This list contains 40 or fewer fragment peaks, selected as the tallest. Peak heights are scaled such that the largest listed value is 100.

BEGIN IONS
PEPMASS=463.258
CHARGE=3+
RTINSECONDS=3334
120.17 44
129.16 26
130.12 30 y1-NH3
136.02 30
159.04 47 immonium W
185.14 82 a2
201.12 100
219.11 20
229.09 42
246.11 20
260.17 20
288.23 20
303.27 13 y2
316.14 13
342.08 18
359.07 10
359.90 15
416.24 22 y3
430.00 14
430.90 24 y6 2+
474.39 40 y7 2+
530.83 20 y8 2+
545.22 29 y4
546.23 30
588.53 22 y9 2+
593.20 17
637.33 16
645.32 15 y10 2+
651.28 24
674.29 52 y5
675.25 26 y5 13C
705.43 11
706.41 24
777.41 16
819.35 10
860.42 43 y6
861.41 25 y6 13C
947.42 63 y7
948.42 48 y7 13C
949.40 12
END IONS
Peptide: VLDLSWEELRK
Probability: 0.99
Alternative assignments: none
Modified residues: none
Chemical formula: C63H102N16O19
Monoisotopic mass: 1386.7507 Da
Explained intensity: 52%
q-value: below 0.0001
Order not fixed by the main ion series: R10-K11

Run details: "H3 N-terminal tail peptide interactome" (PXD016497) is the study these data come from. The material is from Xenopus laevis. The proteins were cleaved with trypsin. These are HCD spectra acquired on Orbitrap Fusion. Fragments were measured at unit resolution, so match them within 0.5 m/z.